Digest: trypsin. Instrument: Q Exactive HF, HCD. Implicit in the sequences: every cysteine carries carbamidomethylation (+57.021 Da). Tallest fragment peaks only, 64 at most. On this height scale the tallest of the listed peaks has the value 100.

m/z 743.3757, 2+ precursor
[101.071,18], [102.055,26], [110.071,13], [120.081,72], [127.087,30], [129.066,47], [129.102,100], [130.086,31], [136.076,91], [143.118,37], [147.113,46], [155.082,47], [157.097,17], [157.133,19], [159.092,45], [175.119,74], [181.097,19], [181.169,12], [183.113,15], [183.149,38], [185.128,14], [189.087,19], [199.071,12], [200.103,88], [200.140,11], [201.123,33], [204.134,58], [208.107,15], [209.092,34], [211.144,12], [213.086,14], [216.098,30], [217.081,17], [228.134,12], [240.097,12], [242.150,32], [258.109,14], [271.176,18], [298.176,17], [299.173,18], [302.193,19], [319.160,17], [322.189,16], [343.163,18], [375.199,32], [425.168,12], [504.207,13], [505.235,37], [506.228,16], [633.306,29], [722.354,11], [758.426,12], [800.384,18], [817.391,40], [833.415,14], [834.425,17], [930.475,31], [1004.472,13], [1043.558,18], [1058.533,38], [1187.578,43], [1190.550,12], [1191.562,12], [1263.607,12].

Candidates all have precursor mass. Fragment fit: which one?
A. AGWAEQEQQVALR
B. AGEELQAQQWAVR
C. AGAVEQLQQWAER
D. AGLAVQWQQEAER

The answer is C. Totals of matched b and y ions: 2 for A, 3 for B, 9 for C and 4 for D.

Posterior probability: 0.99
Matched peaks: y(1) at 175.12; y(3) at 375.20; y(6) at 817.39; y(7) at 930.48; y(8) at 1058.53; y(9) at 1187.58; b(2) at 129.07; b(3) at 200.10; b(4) at 299.17; a(2) at 101.07; a(4) at 271.18; int. GAV at 228.13; imm. E at 102.06; imm. W at 159.09